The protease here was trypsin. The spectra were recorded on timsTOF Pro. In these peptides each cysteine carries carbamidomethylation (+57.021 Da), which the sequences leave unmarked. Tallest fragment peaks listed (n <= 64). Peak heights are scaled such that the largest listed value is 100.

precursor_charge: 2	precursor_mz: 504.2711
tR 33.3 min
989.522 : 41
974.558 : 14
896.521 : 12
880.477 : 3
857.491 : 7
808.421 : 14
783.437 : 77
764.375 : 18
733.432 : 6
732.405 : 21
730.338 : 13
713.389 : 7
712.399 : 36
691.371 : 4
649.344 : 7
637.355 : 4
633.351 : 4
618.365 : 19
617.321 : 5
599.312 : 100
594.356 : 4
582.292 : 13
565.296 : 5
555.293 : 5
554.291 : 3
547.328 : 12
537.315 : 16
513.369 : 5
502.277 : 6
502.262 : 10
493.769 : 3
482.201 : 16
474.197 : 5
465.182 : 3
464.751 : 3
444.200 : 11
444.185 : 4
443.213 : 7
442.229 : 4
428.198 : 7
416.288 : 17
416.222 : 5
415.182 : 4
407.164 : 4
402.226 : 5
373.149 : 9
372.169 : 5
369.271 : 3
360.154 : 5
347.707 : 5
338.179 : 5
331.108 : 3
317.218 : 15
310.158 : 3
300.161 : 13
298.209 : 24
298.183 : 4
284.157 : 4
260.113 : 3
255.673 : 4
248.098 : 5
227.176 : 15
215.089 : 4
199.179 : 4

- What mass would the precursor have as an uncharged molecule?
  With 1.00728 as the proton mass, (m/z − 1.00728) × 2 = 1006.528 Da.

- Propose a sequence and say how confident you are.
  QFNAMVGLK
Chance of being right: 99%
Alternatives: -

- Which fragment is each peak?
  317.218 → y3
416.288 → y4
547.328 → y5
618.365 → y6
732.405 → y7
372.169 → b3-18
373.149 → b3-17
444.185 → b4-17
730.338 → b7-18

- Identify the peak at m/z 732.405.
  m/z 732.405 corresponds to y7, i.e. the last 7 residues (NAMVGLK), charge 1+.